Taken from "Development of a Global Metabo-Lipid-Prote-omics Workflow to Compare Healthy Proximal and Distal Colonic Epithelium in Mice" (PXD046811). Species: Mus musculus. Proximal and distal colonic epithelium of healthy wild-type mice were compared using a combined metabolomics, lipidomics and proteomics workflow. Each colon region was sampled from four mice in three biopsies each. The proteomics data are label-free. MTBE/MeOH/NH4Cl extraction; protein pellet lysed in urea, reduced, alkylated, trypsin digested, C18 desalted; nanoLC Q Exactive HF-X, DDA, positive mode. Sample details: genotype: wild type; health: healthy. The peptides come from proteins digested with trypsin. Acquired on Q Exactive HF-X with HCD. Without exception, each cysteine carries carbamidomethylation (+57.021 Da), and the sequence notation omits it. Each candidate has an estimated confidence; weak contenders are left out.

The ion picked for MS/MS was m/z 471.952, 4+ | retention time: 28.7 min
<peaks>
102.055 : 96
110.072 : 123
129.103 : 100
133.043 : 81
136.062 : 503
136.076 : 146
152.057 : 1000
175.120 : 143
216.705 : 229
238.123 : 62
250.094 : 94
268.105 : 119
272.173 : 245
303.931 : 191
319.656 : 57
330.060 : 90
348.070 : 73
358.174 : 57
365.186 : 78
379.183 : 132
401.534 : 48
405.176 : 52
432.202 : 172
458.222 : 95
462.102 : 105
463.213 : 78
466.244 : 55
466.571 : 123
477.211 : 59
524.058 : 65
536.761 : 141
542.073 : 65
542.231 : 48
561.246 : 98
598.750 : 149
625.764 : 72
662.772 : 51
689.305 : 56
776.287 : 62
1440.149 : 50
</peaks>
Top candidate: CERLPCHENQECPR
Confidence: fairly confident, 90%
PTMs: only the fixed ones
Elemental formula: C73H117N27O26S3
Calculated monoisotopic mass: 1883.7825 Da
Explained intensity: 24%
Bonds covered: 6 of 13
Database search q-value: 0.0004
From protein: Isoform C of Fibulin-1 (Fbln1, Q08879-2)
Location: 570-583
Taxon: Mus musculus
Residues the ladder does not order: C1-H7, E8-N9
Labelled peaks:
175.120 y1 +R
272.173 y2 +P
432.202 y3 +C
561.246 y4 +E
689.305 y5 +Q
477.211 b7^2+
598.750 b9^2+ +EN
319.656 b5-H2O^2+
133.043 a1
102.055 Imm-E
110.072 Imm-H